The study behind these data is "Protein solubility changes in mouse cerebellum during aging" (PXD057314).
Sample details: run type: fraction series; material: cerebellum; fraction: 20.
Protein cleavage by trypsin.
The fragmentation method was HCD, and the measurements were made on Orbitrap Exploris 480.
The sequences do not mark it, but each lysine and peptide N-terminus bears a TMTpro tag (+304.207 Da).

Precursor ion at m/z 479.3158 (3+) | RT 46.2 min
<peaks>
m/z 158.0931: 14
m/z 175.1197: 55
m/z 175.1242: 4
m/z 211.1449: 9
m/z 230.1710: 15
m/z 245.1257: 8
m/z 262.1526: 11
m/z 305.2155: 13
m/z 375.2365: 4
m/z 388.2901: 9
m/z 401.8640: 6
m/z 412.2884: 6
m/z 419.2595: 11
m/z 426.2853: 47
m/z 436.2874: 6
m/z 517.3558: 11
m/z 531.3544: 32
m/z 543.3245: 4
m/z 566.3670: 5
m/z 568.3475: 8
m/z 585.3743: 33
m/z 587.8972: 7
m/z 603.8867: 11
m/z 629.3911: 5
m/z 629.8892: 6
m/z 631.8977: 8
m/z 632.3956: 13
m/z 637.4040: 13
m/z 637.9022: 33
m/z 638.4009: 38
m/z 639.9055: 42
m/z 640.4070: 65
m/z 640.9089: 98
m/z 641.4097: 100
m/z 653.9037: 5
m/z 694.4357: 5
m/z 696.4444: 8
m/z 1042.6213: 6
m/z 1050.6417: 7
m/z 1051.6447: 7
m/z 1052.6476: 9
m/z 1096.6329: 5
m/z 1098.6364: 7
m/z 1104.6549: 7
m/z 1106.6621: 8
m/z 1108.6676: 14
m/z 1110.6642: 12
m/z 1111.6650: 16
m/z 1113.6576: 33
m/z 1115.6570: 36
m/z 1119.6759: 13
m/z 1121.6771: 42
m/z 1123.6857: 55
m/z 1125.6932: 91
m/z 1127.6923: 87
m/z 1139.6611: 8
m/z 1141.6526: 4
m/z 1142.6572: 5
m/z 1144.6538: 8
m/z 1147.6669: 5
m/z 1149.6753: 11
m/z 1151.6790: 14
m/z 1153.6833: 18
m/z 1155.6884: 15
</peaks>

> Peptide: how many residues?
The peptide has 7 residues.

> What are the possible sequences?
NKPLISR [99%]

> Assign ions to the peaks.
- y1-17, 158.0931
- y1, 175.1197
- y2-17, 245.1257
- y2, 262.1526
- whole tag, 305.2155
- y3, 375.2365
- b1, 419.2595
- b2(2+), 426.2853
- b4(2+), 531.3544
- y5-17, 568.3475
- y5, 585.3743
- b5(2+), 587.8972

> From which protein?
Plasma membrane calcium-transporting ATPase 2 (Atp2b2, Q9R0K7), residues 898 to 904; the same sequence is also encoded elsewhere (other genes: 2).

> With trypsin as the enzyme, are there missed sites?
No missed sites.

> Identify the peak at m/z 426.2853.
Ion b2(2+) is the peak at m/z 426.2853: the first 2 residues (NK), charge 2+.

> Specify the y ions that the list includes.
y1, y2, y3 and y5.